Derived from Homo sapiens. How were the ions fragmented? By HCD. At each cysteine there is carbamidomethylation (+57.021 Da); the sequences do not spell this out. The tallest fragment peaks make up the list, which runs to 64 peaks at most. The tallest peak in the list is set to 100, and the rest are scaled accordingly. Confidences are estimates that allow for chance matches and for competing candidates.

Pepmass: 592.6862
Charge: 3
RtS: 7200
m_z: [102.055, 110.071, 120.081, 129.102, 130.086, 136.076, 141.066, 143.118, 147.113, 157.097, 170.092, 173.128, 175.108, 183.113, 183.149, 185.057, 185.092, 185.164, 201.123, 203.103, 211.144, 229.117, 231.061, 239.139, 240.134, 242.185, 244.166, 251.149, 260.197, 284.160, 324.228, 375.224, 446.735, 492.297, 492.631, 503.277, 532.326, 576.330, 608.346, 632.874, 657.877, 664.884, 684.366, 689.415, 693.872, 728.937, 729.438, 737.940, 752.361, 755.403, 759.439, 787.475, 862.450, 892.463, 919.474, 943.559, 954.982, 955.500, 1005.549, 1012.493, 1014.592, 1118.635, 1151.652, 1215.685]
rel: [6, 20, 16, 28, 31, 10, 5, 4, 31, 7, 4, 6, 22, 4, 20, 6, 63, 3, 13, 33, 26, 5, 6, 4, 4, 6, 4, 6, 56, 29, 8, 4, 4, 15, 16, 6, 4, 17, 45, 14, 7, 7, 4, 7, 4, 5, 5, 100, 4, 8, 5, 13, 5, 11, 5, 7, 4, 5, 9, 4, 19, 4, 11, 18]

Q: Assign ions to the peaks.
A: 147.113 y1, 260.197 y2, 375.224 y3, 759.439 y6, 943.559 y8, 1014.592 y9, 1151.652 y10, 576.330 y10^2+, 632.874 y11^2+, 689.415 y12^2+, 737.940 y13^2+, 492.297 y13^3+, 787.475 y14^2+, 203.103 b2, 129.102 y1-H2O, 130.086 y1-NH3, 242.185 y2-H2O, 728.937 y13-H2O^2+, 185.092 b2-H2O, 284.160 b3-H2O, 175.108 a2, 173.128 internal-TV-CO, 183.113 internal-TV-H2O, 183.149 internal-PL-CO, 201.123 internal-TV, 211.144 internal-PL, 229.117 internal-EV, 251.149 internal-LH, 324.228 internal-PLL, 532.326 internal-PLLHA, 102.055 immonium E, 110.071 immonium H, 492.631 y13^3+ isotope, 729.438 y13-H2O^2+ isotope

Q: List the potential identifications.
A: TTVPLLHAAIREVDIK
Match confidence: 99%